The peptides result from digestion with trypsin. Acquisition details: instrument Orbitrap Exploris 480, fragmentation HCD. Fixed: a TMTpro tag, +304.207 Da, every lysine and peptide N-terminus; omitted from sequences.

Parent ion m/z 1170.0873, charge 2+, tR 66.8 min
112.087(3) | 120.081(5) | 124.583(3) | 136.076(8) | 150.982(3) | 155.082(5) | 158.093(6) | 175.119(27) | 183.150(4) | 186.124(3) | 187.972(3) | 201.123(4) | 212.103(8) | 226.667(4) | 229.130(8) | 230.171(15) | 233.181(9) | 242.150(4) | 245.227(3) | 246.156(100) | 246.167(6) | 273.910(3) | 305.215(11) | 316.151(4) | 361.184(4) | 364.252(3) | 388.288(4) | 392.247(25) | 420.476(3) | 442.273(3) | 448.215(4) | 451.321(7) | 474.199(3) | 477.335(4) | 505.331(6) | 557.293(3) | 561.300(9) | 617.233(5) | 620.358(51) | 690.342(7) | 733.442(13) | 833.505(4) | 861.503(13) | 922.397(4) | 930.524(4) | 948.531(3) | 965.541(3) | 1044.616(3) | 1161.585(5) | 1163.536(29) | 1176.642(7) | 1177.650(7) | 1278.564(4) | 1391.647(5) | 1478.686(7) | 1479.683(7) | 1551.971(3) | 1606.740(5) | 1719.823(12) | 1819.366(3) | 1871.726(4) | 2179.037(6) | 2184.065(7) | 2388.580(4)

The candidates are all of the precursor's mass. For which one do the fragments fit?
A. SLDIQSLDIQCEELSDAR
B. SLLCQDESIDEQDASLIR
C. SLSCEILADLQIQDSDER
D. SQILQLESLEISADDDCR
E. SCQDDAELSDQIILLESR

Candidate A, SLDIQSLDIQCEELSDAR.

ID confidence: 99%
Peaks accounted for: y(2) 246.156; b(3) 620.358; y(10) 1163.536; y(1) 175.119; b(1) 392.247; b(4) 733.442; b(5) 861.503; y(15) 1719.823; whole tag 305.215; y(5) 561.300; y(2)-NH3 229.130; b(8) 13C 1177.650; y(6) 690.342; b(8) 1176.642; y(13) 13C 1479.683; y(13) 1478.686; y(1)-NH3 158.093; b(2) 505.331; y(12) 1391.647; y(14) 1606.740; prec-NH3²⁺ 1161.585; int SL 201.123; a(2) 477.335; int IQ 242.150; int SLD 316.151; y(8) 922.397; y(11) 1278.564; b(6)-H2O 930.524; a(5) 833.505; y(3) 361.184; y(4) 448.215; R-NH3 immonium 112.087; int IQCE 474.199; b(6) 948.531; a(1) 364.252